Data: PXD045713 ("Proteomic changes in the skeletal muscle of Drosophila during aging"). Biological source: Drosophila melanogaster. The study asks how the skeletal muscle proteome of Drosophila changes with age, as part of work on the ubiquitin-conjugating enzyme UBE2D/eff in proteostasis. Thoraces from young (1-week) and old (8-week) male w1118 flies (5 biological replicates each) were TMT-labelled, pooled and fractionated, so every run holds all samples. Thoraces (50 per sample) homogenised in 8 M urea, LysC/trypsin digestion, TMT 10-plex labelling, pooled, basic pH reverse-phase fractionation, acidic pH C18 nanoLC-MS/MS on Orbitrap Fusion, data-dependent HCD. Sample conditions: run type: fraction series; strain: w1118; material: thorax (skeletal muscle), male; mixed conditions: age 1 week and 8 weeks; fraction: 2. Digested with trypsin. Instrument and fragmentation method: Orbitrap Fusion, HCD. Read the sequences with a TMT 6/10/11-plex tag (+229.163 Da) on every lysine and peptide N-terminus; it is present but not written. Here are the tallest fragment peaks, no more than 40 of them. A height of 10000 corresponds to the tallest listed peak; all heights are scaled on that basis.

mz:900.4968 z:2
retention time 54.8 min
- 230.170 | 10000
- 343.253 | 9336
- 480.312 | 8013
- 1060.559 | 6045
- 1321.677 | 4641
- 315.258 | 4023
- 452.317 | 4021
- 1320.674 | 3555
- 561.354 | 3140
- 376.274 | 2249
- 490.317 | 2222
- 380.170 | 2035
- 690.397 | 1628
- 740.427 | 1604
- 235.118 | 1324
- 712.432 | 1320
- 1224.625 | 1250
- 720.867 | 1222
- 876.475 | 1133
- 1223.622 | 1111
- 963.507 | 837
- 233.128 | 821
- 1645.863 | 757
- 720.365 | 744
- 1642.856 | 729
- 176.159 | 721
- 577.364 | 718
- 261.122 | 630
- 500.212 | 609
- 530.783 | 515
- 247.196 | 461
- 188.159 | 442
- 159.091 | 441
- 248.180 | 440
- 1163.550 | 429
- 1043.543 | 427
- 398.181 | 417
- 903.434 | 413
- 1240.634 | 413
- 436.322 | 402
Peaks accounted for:
y1: 376.274
y2: 490.317
y3: 561.354
y4: 690.397
y5: 876.475
y6: 963.507
y7: 1060.559
y7^2+: 530.783
y8: 1223.622
y9: 1320.674
b1: 343.253
b2: 480.312
b3: 577.364
b4: 740.427
y10-18^2+: 720.365
a1: 315.258
a2: 452.317
a4: 712.432
int. PY-28: 233.128
int. HP: 235.118
int. PY: 261.122
int. HPY: 398.181
int. PSWE: 500.212
imm W: 159.091
tag ion: 230.170
y10-18^2+ isotope: 720.867
y8 isotope: 1224.625
y9 isotope: 1321.677
Best candidate: LHPYPSWEANK (confidence 99%)
PTMs: only the fixed ones
Calculated mass: 1798.9772 Da
Precursor mass error: +1.0 ppm
Matched intensity: 91%
Protein match: Protein yellow (yellow-c, Q9VJQ3)
Protein positions: 101-111
Species: Drosophila melanogaster
Measured neutral mass: 1798.979 Da